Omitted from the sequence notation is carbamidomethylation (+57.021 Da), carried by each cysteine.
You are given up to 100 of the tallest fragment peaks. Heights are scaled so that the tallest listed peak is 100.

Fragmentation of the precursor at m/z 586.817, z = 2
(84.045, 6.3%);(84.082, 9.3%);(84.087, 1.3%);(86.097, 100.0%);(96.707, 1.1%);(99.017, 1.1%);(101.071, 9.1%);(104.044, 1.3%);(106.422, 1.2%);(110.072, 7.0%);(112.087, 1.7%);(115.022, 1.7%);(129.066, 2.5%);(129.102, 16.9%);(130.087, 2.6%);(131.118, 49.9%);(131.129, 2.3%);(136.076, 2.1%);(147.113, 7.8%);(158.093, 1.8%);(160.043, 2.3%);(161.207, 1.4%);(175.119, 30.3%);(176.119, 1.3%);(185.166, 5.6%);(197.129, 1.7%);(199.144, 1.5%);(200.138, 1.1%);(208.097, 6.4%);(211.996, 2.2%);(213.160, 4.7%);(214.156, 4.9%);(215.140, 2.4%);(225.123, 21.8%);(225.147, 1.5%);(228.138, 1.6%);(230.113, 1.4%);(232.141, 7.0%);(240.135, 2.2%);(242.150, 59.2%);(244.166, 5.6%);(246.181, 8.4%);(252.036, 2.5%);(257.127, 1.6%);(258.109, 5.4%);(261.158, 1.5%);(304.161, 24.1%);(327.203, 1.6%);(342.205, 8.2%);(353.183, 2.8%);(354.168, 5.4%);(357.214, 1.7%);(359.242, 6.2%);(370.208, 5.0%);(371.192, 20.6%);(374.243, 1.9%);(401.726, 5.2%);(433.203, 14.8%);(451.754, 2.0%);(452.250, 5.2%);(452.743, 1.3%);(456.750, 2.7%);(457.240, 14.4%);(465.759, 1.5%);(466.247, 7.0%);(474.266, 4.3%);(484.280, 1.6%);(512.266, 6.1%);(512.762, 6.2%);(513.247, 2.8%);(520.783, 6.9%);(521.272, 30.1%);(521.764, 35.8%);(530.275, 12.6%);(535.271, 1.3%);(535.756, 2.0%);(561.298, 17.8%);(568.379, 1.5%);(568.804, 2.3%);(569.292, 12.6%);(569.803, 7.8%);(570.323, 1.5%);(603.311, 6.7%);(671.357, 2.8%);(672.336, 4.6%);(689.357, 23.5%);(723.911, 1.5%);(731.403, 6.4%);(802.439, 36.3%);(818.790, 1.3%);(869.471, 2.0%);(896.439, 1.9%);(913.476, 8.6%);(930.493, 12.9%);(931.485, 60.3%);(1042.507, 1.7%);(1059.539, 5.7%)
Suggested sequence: LQELQKEER (confident)
Explained intensity: 67%
Cleavages seen: 8 of 8
Assigned peaks: {"y1": 175.119, "y2": 304.161, "y3": 433.203, "y4": 561.298, "y5": 689.357, "y6": 802.439, "y6^2": 401.726, "y7": 931.485, "y7^2": 466.247, "y8": 1059.539, "y8^2": 530.275, "b2": 242.150, "b3": 371.192, "b4": 484.280, "b7": 869.471, "y1-NH3": 158.093, "y5-NH3": 672.336, "y7-H2O": 913.476, "y7-H2O^2": 457.240, "y8-NH3": 1042.507, "y8-H2O^2": 521.272, "y8-NH3^2": 521.764, "b2-NH3": 225.123, "b3-H2O": 353.183, "b3-NH3": 354.168, "a2": 214.156, "QE-CO internal": 230.113, "QE internal": 258.109, "imm(E-H2O)": 84.045, "imm(K-NH3)": 84.082, "imm(L/I)": 86.097, "imm(Q)": 101.071, "imm(R-NH3)": 112.087}

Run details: Proteins were digested with trypsin. Measurements were performed with Q Exactive HF as the instrument.